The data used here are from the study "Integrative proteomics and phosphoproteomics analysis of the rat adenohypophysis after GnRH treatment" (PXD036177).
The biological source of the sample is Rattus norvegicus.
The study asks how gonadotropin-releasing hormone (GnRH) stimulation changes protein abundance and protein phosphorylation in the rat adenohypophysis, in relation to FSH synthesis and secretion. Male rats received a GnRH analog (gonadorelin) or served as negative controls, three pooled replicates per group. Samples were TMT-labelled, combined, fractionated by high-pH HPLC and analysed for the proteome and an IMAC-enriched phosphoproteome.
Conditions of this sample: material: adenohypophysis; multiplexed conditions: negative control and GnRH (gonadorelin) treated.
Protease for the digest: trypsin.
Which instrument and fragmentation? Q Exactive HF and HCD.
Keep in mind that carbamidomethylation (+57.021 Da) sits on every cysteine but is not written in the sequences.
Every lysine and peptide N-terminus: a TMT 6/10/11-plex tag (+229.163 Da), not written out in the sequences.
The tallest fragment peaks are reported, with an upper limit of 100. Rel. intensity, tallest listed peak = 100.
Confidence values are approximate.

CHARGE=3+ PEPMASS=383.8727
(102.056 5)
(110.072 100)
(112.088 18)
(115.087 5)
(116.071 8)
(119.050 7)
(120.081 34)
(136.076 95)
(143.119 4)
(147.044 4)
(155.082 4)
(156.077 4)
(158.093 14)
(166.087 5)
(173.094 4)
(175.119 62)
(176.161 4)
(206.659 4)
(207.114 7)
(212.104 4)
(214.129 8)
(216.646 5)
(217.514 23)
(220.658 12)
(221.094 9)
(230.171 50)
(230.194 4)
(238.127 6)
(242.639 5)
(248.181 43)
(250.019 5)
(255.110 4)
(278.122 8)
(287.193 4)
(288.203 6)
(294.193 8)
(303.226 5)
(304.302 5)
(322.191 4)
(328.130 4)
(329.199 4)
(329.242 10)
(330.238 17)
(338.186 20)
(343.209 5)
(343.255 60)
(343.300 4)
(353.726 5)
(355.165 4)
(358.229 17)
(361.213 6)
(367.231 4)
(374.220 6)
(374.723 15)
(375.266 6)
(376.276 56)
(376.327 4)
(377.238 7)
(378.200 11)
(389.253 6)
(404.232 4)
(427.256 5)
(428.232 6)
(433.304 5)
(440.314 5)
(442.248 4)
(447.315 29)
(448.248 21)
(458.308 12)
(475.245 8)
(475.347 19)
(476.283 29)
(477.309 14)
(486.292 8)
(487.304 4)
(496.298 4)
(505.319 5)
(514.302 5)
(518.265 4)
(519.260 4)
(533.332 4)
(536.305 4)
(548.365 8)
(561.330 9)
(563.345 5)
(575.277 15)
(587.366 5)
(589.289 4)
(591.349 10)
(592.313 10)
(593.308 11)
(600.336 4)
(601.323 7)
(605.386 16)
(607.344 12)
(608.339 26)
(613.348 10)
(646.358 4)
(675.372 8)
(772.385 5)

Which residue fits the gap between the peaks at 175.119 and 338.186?
The interval measures 163.067 and matches tyrosine (Y), residue mass 163.063.

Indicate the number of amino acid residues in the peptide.
Peptide length = 7 residues.

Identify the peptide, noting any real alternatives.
{"MSLNHYR": "99%"}

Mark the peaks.
110.07 H immonium; 112.09 R-NH3 immonium; 136.08 Y immonium; 158.09 y1-NH3; 175.12 y1; 230.17 intact tag; 238.13 y3^2; 338.19 y2; 361.21 b1; 378.20 parent-NH3^3; 448.25 b2; 475.25 y3; 533.33 a3; 561.33 b3; 589.29 y4; 675.37 b4; 772.39 y6-NH3

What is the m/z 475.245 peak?
The ion observed at m/z 475.245 is y3. It represents the last 3 residues (HYR), charge 1+.

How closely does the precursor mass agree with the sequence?
Error in ppm: -0.1 (calculated m/z 383.8727).